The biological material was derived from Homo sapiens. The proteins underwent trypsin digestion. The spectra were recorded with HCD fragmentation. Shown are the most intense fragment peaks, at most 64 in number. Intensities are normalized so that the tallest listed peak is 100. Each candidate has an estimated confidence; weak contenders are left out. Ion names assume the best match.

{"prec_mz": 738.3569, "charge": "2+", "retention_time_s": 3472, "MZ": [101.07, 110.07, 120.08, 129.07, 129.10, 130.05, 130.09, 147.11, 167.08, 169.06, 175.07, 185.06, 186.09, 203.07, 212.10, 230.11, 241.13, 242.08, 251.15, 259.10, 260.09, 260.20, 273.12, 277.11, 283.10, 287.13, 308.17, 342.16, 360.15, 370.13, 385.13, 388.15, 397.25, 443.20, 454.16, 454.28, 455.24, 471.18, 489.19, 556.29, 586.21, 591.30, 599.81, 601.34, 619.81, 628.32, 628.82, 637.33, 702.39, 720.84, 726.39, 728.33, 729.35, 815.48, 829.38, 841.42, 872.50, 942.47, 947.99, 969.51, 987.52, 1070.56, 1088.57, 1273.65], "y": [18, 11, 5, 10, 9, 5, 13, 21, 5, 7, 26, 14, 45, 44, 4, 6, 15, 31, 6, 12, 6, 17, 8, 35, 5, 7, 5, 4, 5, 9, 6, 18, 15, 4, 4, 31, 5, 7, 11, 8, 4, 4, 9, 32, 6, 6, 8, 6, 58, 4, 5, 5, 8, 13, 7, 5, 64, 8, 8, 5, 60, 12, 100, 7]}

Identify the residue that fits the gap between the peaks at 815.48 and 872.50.
The difference is 57.02, which corresponds to glycine (G), residue mass 57.02.

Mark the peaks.
y(10)	1088.57
y(8)	872.50
y(9)	987.52
y(6)	702.39
internal-GQ	186.09
b(2)	203.07
y(5)	601.34
y(4)	454.28
b(3)-H2O	242.08
a(2)	175.07
y(1)	147.11
immonium Q	101.07
b(4)	388.15
y(2)	260.20
y(3)	397.25
b(2)-H2O	185.06
y(7)	815.48
y(1)-NH3	130.09
y(10)-H2O	1070.56
b(5)	489.19
immonium H	110.07
y(1)-H2O	129.10
b(4)-H2O	370.13
y(11)-H2O++	599.81
precursor-H2O++	729.35
y(12)-NH3++	628.82
internal-SGQ	273.12
b(5)-H2O	471.18
internal-GQT	287.13
y(12)	1273.65
b(3)	260.09
internal-HL	251.15
y(12)++	637.33
internal-QT	230.11
y(12)-H2O++	628.32
immonium F	120.08
internal-FGHL	455.24
y(9)-H2O	969.51
internal-GHL	308.17
a(4)	360.15
internal-TFGH	443.20
internal-FGH	342.16
b(6)-H2O	586.21
internal-QT-H2O	212.10

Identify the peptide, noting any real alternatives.
DSGQTDGLTFGHLK
Confidence: 99%
Other candidates: none in contention